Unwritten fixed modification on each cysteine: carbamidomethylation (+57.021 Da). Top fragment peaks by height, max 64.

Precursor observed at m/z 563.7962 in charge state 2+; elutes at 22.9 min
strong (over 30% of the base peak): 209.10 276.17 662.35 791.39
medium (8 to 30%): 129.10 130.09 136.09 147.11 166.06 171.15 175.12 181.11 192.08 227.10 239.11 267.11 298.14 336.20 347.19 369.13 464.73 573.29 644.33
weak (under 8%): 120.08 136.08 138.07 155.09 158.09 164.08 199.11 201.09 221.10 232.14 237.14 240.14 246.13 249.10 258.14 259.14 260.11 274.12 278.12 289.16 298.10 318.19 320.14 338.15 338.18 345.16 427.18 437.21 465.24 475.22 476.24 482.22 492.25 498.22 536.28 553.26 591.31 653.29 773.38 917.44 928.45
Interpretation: VVHEAVTDTR - very strong
Mods: none
Elemental formula: C47H79N15O17
Precursor error: +0.0 ppm
Measured neutral mass: 1125.578 Da
Assignments:
276.17  y2
662.35  y6
791.39  y7
267.11  int HE
336.20  b3
175.12  y1
171.15  a2
239.11  int HE-CO
464.73  y8++
928.45  y8
320.14  int HEA-H2O
249.10  int HE-H2O
158.09  y1-NH3
259.14  y2-NH3
338.15  int HEA
591.31  y5
237.14  int VH
465.24  b4
437.21  int VHEA
773.38  y7-H2O
318.19  b3-H2O
201.09  int EA
536.28  b5
492.25  y4
475.22  y4-NH3

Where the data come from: Enzyme: trypsin. Acquisition was done on Q Exactive.